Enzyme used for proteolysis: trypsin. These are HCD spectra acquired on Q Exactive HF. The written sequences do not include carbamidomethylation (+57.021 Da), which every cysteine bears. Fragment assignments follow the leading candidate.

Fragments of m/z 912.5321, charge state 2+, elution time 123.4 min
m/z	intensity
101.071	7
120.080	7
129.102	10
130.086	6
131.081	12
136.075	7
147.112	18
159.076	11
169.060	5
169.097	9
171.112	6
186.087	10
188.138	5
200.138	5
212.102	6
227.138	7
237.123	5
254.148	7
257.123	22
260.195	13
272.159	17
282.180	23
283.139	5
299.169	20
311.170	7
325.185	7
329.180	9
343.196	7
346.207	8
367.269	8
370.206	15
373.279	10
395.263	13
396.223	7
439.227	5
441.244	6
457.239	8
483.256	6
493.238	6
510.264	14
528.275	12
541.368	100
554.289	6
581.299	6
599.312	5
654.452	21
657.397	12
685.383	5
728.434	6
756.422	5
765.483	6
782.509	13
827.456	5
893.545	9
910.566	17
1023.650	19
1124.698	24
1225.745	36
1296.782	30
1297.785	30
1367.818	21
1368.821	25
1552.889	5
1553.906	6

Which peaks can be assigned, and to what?
101.071: Imm-Q
129.102: y_1-H2O
130.086: y_1-NH3
131.081: a_2
147.112: y_1
159.076: b_2
169.097: internal PA
171.112: internal LG
186.087: internal GQ
254.148: b_3-H2O
257.123: internal QQ
260.195: y_2
272.159: b_3
282.180: internal LPA
299.169: internal LGQ
311.170: b_4-H2O
325.185: internal TLQ-H2O
329.180: b_4
343.196: internal TLQ
370.206: internal LQQ
373.279: y_3
395.263: internal LPAL
439.227: b_5-H2O
457.239: b_5
510.264: b_6-H2O
528.275: b_6
541.368: y_5
581.299: b_7-H2O
599.312: b_7
654.452: y_6
765.483: y_7-NH3
782.509: y_7
893.545: y_8-NH3
910.566: y_8
1023.650: y_9
1124.698: y_10
1225.745: y_11
1296.782: y_12
1297.785: y_12 13C
1367.818: y_13
1368.821: y_13 13C
1552.889: y_15
1553.906: y_15 13C

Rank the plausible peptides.
SALGQAATTLQQLPALIK
Certainty: 99%
Other possibilities: none in contention

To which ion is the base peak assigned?
The signal at m/z 541.368 is annotated y_5: the last 5 residues (PALIK), charge 1+.